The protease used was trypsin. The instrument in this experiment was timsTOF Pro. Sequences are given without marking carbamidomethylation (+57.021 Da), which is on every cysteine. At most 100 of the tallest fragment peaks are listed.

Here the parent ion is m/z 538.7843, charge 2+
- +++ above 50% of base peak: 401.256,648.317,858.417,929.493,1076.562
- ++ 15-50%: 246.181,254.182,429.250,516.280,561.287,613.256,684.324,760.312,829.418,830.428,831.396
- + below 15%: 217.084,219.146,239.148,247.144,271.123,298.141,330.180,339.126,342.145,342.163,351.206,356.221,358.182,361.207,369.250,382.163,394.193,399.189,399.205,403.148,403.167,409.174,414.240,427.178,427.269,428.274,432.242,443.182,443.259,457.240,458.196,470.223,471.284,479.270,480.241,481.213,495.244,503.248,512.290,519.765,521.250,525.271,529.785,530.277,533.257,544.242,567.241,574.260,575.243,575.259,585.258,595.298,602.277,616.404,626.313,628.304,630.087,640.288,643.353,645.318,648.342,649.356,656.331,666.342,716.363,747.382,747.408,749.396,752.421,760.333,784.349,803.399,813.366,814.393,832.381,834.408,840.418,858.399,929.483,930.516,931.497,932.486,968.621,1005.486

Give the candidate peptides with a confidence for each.
FVT[Dehydrated]VSEADVK
Conf.: 0.90
Other contenders: none close

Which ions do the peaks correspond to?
[(246.181, "y(2) +VK"), (361.207, "y(3) +D"), (432.242, "y(4) +A"), (561.287, "y(5) +E"), (648.317, "y(6) +S"), (747.382, "y(7) +V"), (830.428, "y(8) +T[Dehydrated]"), (929.493, "y(9) +V"), (247.144, "b(2) +FV"), (330.180, "b(3) +T[Dehydrated]"), (429.250, "b(4) +V"), (516.280, "b(5) +S"), (645.318, "b(6) +E"), (716.363, "b(7) +A"), (831.396, "b(8) +D"), (414.240, "y(4)-H2O"), (813.366, "b(8)-H2O"), (219.146, "a(2)"), (401.256, "a(4)"), (529.785, "precursor-H2O^2+"), (530.277, "precursor-NH3^2+"), (1076.562, "precursor"), (399.189, "internal T[Dehydrated]VSE"), (403.148, "internal SEAD")]

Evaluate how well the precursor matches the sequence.
The calculated m/z equals 538.7848; accordingly, the error equals -0.9 ppm.

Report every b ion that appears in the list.
b2, b3, b4, b5, b6, b7 and b8.

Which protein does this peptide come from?
Alkyl hydroperoxide reductase C (CCNA_03012, A0A0H3CDP2), residues 21 to 30.